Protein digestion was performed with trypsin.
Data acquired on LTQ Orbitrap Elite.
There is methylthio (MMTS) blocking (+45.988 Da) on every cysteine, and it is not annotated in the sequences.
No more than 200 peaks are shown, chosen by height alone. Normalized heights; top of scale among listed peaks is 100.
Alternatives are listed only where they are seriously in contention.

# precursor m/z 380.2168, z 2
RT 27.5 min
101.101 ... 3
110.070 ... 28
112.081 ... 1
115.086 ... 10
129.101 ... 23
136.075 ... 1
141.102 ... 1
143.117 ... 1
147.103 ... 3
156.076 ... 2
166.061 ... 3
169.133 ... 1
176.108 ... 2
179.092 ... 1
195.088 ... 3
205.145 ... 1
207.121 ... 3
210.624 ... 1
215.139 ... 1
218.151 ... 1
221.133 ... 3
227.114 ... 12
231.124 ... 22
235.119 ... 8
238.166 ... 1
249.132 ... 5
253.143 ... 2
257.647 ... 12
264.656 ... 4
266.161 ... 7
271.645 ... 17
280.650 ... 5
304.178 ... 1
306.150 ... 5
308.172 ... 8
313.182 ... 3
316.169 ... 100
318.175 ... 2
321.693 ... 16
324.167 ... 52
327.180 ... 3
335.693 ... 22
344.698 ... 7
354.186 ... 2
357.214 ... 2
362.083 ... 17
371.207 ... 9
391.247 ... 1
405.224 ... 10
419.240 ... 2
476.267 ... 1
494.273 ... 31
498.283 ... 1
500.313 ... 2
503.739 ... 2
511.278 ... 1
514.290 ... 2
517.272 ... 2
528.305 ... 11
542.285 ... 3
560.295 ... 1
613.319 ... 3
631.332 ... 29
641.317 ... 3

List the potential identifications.
KHGLPHA
Estimated probability: 98%
Alternatives: none found

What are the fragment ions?
y2 (227.11) | y3 (324.17) | y5 (494.27) | y6 (631.33) | y6++ (316.17) | b2 (266.16) | b6++ (335.69) | b2-NH3 (249.13) | b4-NH3 (419.24) | b6-NH3++ (327.18) | a2 (238.17) | prec-H2O++ (371.21) | internal-HG (195.09) | internal-PH (235.12) | internal-HGL (308.17) | internal-HGLP (405.22) | H immonium (110.07)

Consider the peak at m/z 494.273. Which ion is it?
You are looking at y5 at m/z 494.273, which corresponds to the last 5 residues (GLPHA), charge 1+.

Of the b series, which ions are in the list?
b2 and b6.

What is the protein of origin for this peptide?
GLOBIN domain-containing protein (HPBE_LOCUS21819, A0A183GH14), residues 173 to 179 (shared; other genes: 2).